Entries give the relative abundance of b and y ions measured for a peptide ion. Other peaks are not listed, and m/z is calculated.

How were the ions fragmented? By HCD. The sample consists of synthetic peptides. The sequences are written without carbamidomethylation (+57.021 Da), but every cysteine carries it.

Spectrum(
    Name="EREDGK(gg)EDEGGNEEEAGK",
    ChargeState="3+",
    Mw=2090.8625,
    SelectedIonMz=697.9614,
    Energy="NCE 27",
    ms2={147.113: (4, "y1"), 204.134: (22, "y2"), 275.171: (23, "y3"), 286.151: (5, "b2"), 404.214: (12, "y4"), 415.194: (17, "b3"), 417.185: (1, "y8++"), 445.696: (2, "y9++"), 479.715: (18, "b7++"), 510.217: (6, "y10++"), 530.221: (19, "b4"), 533.257: (15, "y5"), 537.228: (35, "b8++"), 567.731: (4, "y11++"), 587.242: (9, "b5"), 601.750: (40, "b9++"), 630.260: (13, "b10++"), 632.252: (6, "y12++"), 658.771: (6, "b11++"), 662.299: (15, "y6"), 715.793: (7, "b12++"), 753.321: (4, "y13++"), 776.342: (12, "y7"), 780.314: (8, "b13++"), 781.832: (9, "y14++"), 829.380: (14, "b6"), 833.364: (30, "y8"), 844.835: (6, "b14++"), 890.385: (100, "y9"), 903.867: (2, "y16++"), 909.356: (14, "b15++"), 944.875: (8, "b16++"), 958.422: (11, "b7"), 973.386: (4, "b17++"), 1019.428: (33, "y10"), 1073.449: (8, "b8"), 1134.455: (33, "y11"), 1202.492: (3, "b9"), 1263.497: (9, "y12")}
)

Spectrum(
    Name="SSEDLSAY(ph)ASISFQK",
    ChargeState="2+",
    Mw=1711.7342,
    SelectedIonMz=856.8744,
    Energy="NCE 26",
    ms2={147.113: (7, "y1"), 275.171: (5, "y2"), 419.141: (30, "b4"), 422.240: (5, "y3"), 509.272: (31, "y4"), 532.225: (15, "b5"), 619.257: (5, "b6"), 622.356: (8, "y5"), 647.808: (4, "y11++"), 709.388: (15, "y6"), 780.425: (23, "y7"), 1023.455: (37, "y8"), 1094.492: (49, "y9"), 1181.524: (100, "y10"), 1294.608: (7, "y11"), 1409.635: (5, "y12")}
)

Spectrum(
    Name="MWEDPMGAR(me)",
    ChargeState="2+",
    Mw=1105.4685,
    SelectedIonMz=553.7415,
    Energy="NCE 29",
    ms2={189.135: (3, "y1"), 273.147: (4, "y5++"), 317.193: (4, "y3"), 318.127: (38, "b2"), 447.170: (6, "b3"), 448.234: (3, "y4"), 488.221: (6, "y8++"), 545.286: (100, "y5"), 562.197: (6, "b4"), 660.313: (40, "y6"), 789.356: (88, "y7"), 975.435: (23, "y8")}
)

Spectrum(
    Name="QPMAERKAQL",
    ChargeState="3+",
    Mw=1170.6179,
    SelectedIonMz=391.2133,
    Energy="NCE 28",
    ms2={132.102: (24, "y1"), 260.160: (3, "y2"), 308.200: (6, "y5++"), 372.722: (11, "y6++"), 408.240: (100, "y7++"), 456.740: (17, "b8++"), 459.293: (2, "y4"), 473.761: (59, "y8++"), 520.769: (34, "b9++"), 522.287: (14, "y9++"), 615.394: (4, "y5"), 713.340: (3, "b6"), 744.436: (4, "y6"), 815.473: (10, "y7"), 946.514: (4, "y8")}
)

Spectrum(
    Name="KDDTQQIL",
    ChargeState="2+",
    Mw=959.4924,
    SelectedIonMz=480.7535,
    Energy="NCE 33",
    ms2={132.102: (71, "y1"), 244.129: (11, "b2"), 245.186: (22, "y2"), 294.635: (27, "b5++"), 358.664: (9, "b6++"), 359.156: (12, "b3"), 460.204: (17, "b4"), 588.262: (47, "b5"), 716.321: (100, "b6"), 829.405: (26, "b7")}
)

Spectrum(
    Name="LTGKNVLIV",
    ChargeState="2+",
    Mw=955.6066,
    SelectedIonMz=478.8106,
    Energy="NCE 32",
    ms2={118.086: (30, "y1"), 215.139: (14, "b2"), 231.170: (30, "y2"), 307.187: (5, "b6++"), 363.729: (4, "b7++"), 400.255: (7, "b4"), 514.298: (11, "b5"), 613.367: (86, "b6"), 726.451: (100, "b7"), 742.482: (6, "y7"), 839.535: (10, "b8"), 843.530: (3, "y8")}
)

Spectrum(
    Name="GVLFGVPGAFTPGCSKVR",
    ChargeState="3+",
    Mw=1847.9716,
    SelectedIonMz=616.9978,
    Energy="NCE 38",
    ms2={157.097: (12, "b2"), 175.119: (8, "y1"), 270.181: (13, "b3"), 274.187: (2, "y2"), 402.213: (12, "y7++"), 452.737: (3, "y8++"), 489.314: (4, "y4"), 561.790: (1, "y10++"), 590.301: (2, "y11++"), 638.827: (20, "y12++"), 649.345: (3, "y5"), 706.366: (9, "y6"), 803.419: (100, "y7"), 904.467: (27, "y8"), 1051.535: (18, "y9"), 1122.572: (8, "y10"), 1179.594: (13, "y11"), 1276.647: (16, "y12")}
)

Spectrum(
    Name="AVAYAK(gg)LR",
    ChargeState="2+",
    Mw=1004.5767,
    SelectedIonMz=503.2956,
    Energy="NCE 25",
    ms2={171.113: (42, "b2"), 175.119: (8, "y1"), 242.150: (21, "b3"), 288.203: (5, "y2"), 382.724: (8, "y5++"), 405.213: (4, "b4"), 418.243: (32, "y6++"), 467.777: (3, "y7++"), 476.250: (4, "b5"), 530.341: (17, "y3"), 601.378: (49, "y4"), 764.441: (43, "y5"), 835.478: (100, "y6")}
)

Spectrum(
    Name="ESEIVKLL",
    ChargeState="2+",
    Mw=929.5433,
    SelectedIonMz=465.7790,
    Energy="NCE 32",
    ms2={132.102: (57, "y1"), 217.082: (20, "b2"), 245.186: (20, "y2"), 293.220: (7, "y5++"), 346.124: (14, "b3"), 373.281: (100, "y3"), 459.209: (6, "b4"), 472.349: (73, "y4"), 585.433: (25, "y5"), 714.476: (11, "y6"), 799.456: (10, "b7"), 801.508: (6, "y7")}
)